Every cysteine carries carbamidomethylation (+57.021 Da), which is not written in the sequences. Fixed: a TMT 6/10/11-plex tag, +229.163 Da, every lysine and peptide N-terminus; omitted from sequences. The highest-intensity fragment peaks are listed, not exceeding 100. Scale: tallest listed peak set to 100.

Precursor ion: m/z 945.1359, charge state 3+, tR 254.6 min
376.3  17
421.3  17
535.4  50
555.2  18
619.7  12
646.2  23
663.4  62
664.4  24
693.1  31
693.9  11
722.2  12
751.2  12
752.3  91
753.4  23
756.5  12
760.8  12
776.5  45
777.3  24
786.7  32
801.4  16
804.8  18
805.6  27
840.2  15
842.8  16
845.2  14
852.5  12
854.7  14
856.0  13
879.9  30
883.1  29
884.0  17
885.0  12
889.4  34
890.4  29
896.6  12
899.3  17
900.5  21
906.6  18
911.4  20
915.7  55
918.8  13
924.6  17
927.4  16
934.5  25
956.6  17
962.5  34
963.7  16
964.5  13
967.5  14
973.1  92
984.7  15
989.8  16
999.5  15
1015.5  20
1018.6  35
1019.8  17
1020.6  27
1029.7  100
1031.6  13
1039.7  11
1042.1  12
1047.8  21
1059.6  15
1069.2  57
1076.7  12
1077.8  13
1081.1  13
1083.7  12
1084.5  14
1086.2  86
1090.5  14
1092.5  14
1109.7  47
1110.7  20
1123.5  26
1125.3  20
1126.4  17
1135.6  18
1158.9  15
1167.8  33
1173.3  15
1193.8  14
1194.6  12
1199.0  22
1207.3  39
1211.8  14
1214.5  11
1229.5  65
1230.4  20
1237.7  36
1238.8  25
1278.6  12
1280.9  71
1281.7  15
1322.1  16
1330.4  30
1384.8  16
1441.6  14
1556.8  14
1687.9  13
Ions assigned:
y3 +FVR	421.3
y4 +N	535.4
y5 +Q	663.4
y6 +I	776.5
y7 +I	889.4
y8 +E	1018.6
b4	752.3
b6 +PL	962.5
b7 +F	1109.7
b8 +Q	1237.7
b9 +F	1384.8
b11 +GD	1556.8
b12 +M	1687.9
b14++ +QE	973.1
b15++ +I	1029.7
b16++ +I	1086.2
b18++ +QN	1207.3
b19++ +F	1280.9
b20++ +V	1330.4
b7-NH3	1092.5
b15-H2O++	1020.6
a6	934.5
y5 M+1	664.4
b4 M+1	753.4
y6 M+1	777.3
b6 M+1	963.7
y8 M+1	1019.8
b7 M+1	1110.7
b8 M+1	1238.8
Putative IDs:
1. SCFQPLFQFGDMQEIIQNFVR (near certain)
Molecular formula: C126[13C]4H194N31[15N]O35S2; Monoisotopic mass: 2832.3930 Da; Mass error: -2.5 ppm; Intensity explained: 46%; Backbone bonds with an ion: 15 of 20; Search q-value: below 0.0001; Protein's organism: Rattus norvegicus; Observed mass: 2832.386 Da

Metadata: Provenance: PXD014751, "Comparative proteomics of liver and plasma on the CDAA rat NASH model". Taxonomy: Rattus norvegicus. Digestion enzyme: trypsin. Recorded with CID fragmentation (instrument: Orbitrap Fusion Lumos). Fragment masses are of low resolution, good to about 0.5 m/z.